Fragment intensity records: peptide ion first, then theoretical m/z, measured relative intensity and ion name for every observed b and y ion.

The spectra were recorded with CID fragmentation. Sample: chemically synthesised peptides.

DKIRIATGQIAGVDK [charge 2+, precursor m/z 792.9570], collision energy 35
* {244.13, 3} b2
* {262.14, 10} y2
* {357.21, 2} b3
* {361.21, 4} y3
* {394.22, 1} y8++
* {418.23, 19} y4
* {428.26, 2} b8++
* {480.26, 1} y10++
* {489.27, 23} y5
* {492.29, 5} b9++
* {513.31, 9} b4
* {548.83, 8} b10++
* {584.35, 11} b11++
* {602.35, 13} y6
* {612.86, 7} b12++
* {614.85, 6} y12++
* {626.40, 8} b5
* {662.39, 17} b13++
* {671.40, 15} y13++
* {697.44, 14} b6
* {719.90, 63} b14++
* {730.41, 4} y7
* {735.44, 100} y14++
* {787.43, 1} y8
* {798.48, 3} b7
* {855.50, 6} b8
* {888.48, 11} y9
* {959.52, 9} y10
* {983.56, 24} b9
* {1072.60, 9} y11
* {1096.65, 32} b10
* {1167.68, 30} b11
* {1224.71, 11} b12
* {1228.70, 3} y12
* {1323.77, 28} b13
* {1341.78, 2} y13
* {1438.80, 15} b14

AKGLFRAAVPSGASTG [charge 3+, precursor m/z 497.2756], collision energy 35
* {177.09, 13} y2
* {200.14, 3} b2
* {264.12, 7} y3
* {335.16, 1} y4
* {337.21, 1} b6++
* {370.24, 1} b4
* {372.73, 1} b7++
* {392.18, 1} y5
* {408.25, 1} b8++
* {457.78, 41} b9++
* {479.21, 13} y6
* {487.26, 7} y11++
* {506.31, 1} b10++
* {549.82, 3} b11++
* {560.79, 1} y12++
* {576.26, 10} y7
* {578.34, 10} b12++
* {613.85, 100} b13++
* {617.33, 1} y13++
* {657.37, 93} b14++
* {673.41, 1} b6
* {675.33, 1} y8
* {707.89, 39} b15++
* {709.89, 1} y15++
* {744.45, 1} b7
* {746.37, 1} y9
* {815.49, 1} b8
* {817.41, 1} y10
* {914.56, 1} b9
* {1098.64, 1} b11

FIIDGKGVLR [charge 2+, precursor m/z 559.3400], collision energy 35
* {175.12, 3} y1
* {261.16, 31} b2
* {288.20, 4} y2
* {315.21, 14} y6++
* {366.21, 1} b7++
* {372.72, 8} y7++
* {374.24, 4} b3
* {387.27, 3} y3
* {429.26, 100} y8++
* {444.29, 29} y4
* {472.28, 1} b9++
* {485.81, 19} y9++
* {489.27, 9} b4
* {546.29, 3} b5
* {572.39, 6} y5
* {629.41, 36} y6
* {674.39, 5} b6
* {731.41, 2} b7
* {744.44, 49} y7
* {830.48, 3} b8
* {857.52, 69} y8
* {943.56, 4} b9
* {970.60, 1} y9

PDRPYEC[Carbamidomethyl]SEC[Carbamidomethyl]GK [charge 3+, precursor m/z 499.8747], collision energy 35
* {147.11, 1} y1
* {185.10, 3} b3++
* {204.13, 5} y2
* {213.09, 7} b2
* {233.62, 7} b4++
* {247.11, 1} y4++
* {290.62, 3} y5++
* {315.16, 11} b5++
* {364.16, 30} y3
* {369.19, 15} b3
* {370.64, 33} y6++
* {379.68, 81} b6++
* {435.16, 2} y7++
* {459.69, 67} b7++
* {466.24, 2} b4
* {493.21, 8} y4
* {503.21, 2} b8++
* {516.69, 1} y8++
* {580.24, 77} y5
* {629.30, 20} b5
* {643.27, 45} y10++
* {647.74, 6} b10++
* {676.26, 5} b11++
* {700.78, 100} y11++
* {740.27, 57} y6
* {758.35, 32} b6
* {869.31, 7} y7
* {918.38, 3} b7
* {1005.41, 1} b8
* {1032.38, 1} y8
* {1129.43, 2} y9
* {1134.45, 2} b9

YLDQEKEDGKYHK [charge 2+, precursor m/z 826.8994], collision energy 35
* {277.15, 3} b2
* {284.17, 6} y2
* {374.19, 1} y6++
* {389.19, 1} b6++
* {392.18, 5} b3
* {447.24, 10} y3
* {520.24, 3} b4
* {567.28, 2} y9++
* {575.33, 2} y4
* {631.31, 17} y10++
* {632.35, 38} y5
* {649.28, 9} b5
* {688.83, 27} y11++
* {745.37, 17} y12++
* {747.38, 12} y6
* {753.85, 100} b12++
* {777.38, 4} b6
* {876.42, 16} y7
* {906.42, 8} b7
* {1004.52, 21} y8
* {1021.45, 40} b8
* {1078.47, 2} b9
* {1133.56, 7} y9
* {1206.56, 16} b10
* {1261.62, 1} y10
* {1369.63, 11} b11
* {1376.64, 5} y11
* {1489.73, 1} y12
* {1506.69, 3} b12

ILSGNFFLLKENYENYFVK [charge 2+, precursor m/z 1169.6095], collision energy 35
* {371.23, 2} b4
* {393.25, 19} y3
* {485.27, 3} b5
* {556.31, 11} y4
* {632.34, 12} b6
* {667.32, 5} y10++
* {670.36, 31} y5
* {723.87, 2} y11++
* {770.41, 6} b13++
* {779.41, 28} b7
* {780.41, 11} y12++
* {799.40, 19} y6
* {834.94, 4} b14++
* {891.96, 13} b15++
* {892.49, 19} b8
* {927.48, 14} y14++
* {962.46, 16} y7
* {973.49, 19} b16++
* {984.50, 10} y15++
* {1005.58, 29} b9
* {1056.53, 61} y17++
* {1076.50, 57} y8
* {1096.56, 14} b18++
* {1113.07, 18} y18++
* {1133.67, 18} b10
* {1205.55, 76} y9
* {1262.71, 29} b11
* {1333.64, 100} y10
* {1376.76, 12} b12
* {1446.73, 60} y11
* {1539.82, 16} b13
* {1559.81, 43} y12
* {1668.86, 9} b14
* {1706.88, 27} y13
* {1782.91, 8} b15
* {1945.97, 7} b16
* {1967.99, 2} y15

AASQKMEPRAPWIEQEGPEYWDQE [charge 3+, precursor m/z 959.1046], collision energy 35
* {276.12, 1} y2
* {358.17, 1} b4
* {391.15, 5} y3
* {486.27, 1} b5
* {500.26, 5} b9++
* {535.77, 9} b10++
* {577.23, 11} y4
* {617.31, 3} b6
* {677.34, 21} b12++
* {733.88, 55} b13++
* {740.29, 15} y5
* {746.35, 15} b7
* {798.40, 40} b14++
* {843.40, 1} b8
* {862.43, 37} b15++
* {869.33, 2} y6
* {926.95, 92} b16++
* {966.38, 5} y7
* {999.50, 1} b9
* {1016.96, 1} y16++
* {1023.41, 33} y8
* {1065.48, 26} y17++
* {1068.51, 64} b19++
* {1070.54, 4} b10
* {1130.00, 3} y18++
* {1150.04, 100} b20++
* {1152.45, 16} y9
* {1195.52, 5} y19++
* {1243.08, 84} b21++
* {1259.57, 4} y20++
* {1280.51, 11} y10
* {1300.60, 50} b22++
* {1323.60, 1} y21++
* {1353.67, 1} b12
* {1364.63, 10} b23++
* {1367.12, 2} y22++
* {1409.55, 13} y11
* {1466.76, 1} b13
* {1522.63, 6} y12
* {1595.80, 1} b14
* {1805.77, 3} y14
* {1852.90, 1} b16
* {1876.80, 1} y15

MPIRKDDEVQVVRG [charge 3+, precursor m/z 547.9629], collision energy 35
* {166.11, 1} y3++
* {229.10, 3} b2
* {232.14, 4} y2
* {279.67, 2} y5++
* {313.69, 1} b5++
* {329.21, 4} y6++
* {331.21, 13} y3
* {342.18, 4} b3
* {371.21, 11} b6++
* {428.72, 36} b7++
* {430.28, 31} y4
* {451.24, 7} y8++
* {493.24, 18} b8++
* {498.29, 38} b4
* {558.34, 45} y5
* {572.80, 2} y10++
* {606.81, 12} b10++
* {626.38, 4} b5
* {650.85, 8} y11++
* {656.34, 13} b11++
* {657.40, 17} y6
* {705.87, 4} b12++
* {707.39, 16} y12++
* {741.41, 3} b6
* {755.92, 100} y13++
* {786.45, 14} y7
* {856.43, 9} b7
* {901.47, 5} y8
* {985.48, 3} b8
* {1016.50, 1} y9
* {1084.55, 3} b9
* {1144.60, 1} y10

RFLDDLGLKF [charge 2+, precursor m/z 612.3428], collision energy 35
* {294.18, 18} y2
* {304.18, 1} b2
* {324.16, 1} b5++
* {346.70, 1} y6++
* {380.70, 1} b6++
* {404.22, 1} y7++
* {407.27, 4} y3
* {409.21, 3} b7++
* {417.26, 3} b3
* {464.29, 6} y4
* {529.80, 37} b9++
* {532.29, 21} b4
* {534.29, 3} y9++
* {577.37, 41} y5
* {647.31, 52} b5
* {692.40, 12} y6
* {760.40, 10} b6
* {807.42, 1} y7
* {817.42, 25} b7
* {920.51, 1} y8
* {930.50, 100} b8
* {1058.60, 8} b9
* {1067.58, 1} y9

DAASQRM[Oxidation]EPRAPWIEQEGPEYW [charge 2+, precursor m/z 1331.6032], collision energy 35
* {473.20, 1} b5
* {497.20, 1} y3
* {594.26, 2} y4
* {615.29, 1} b11++
* {629.30, 4} b6
* {651.28, 2} y5
* {756.85, 1} b13++
* {776.34, 2} b7
* {780.32, 1} y6
* {813.40, 9} b14++
* {877.92, 7} b15++
* {879.42, 1} y14++
* {905.38, 25} b8
* {908.38, 6} y7
* {941.95, 2} b16++
* {1006.47, 32} b17++
* {1017.46, 1} y16++
* {1034.98, 2} b18++
* {1037.42, 1} y8
* {1095.51, 7} y17++
* {1150.51, 4} y9
* {1158.53, 3} b10
* {1159.54, 3} y18++
* {1203.05, 1} y19++
* {1229.56, 11} b21++
* {1229.57, 11} b11
* {1238.57, 12} y20++
* {1274.09, 100} y21++
* {1336.58, 1} y10
* {1433.64, 4} y11
* {1504.67, 3} y12
* {1512.70, 1} b13
* {1625.79, 1} b14
* {1660.78, 1} y13
* {1754.83, 4} b15
* {1757.83, 50} y14
* {1886.87, 1} y15